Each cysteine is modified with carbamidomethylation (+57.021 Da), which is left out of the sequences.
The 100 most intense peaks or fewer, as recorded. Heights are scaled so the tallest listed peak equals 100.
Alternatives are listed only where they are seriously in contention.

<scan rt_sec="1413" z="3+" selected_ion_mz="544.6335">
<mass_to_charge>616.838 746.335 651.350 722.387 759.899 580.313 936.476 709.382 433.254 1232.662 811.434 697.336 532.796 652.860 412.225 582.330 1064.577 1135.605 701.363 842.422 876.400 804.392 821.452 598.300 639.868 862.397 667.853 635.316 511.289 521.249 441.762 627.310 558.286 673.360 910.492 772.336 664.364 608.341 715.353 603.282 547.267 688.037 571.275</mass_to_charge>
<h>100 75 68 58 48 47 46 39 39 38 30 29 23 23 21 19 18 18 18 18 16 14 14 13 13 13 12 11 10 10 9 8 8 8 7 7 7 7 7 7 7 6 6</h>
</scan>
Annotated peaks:
580.313  y5+
651.350  y6+
722.387  y7+
821.452  y8+
936.476  y9+
1064.577  y10+
532.796  y10++
1135.605  y11+
1232.662  y12+
616.838  y12++
709.382  y14++
759.899  y15++
811.434  b8+
910.492  b9+
511.289  internal PAKDV
582.330  internal PAKDVA
Peptide: LTNAPAKDVAAFTNAK
Match confidence: 99%
Mods: none; Chemical formula: C72H118N20O23; Precursor mass error: +6.6 ppm; Matched intensity: 59%; Bonds covered: 10 of 15; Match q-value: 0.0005; Peptide ends: one end was not made by the enzyme

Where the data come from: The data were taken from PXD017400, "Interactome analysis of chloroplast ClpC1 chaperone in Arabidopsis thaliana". Taxon: Arabidopsis thaliana. The sample: material: rosette leaf, StrepTactin affinity eluate. Digest: trypsin. For these measurements the instrument was Q Exactive.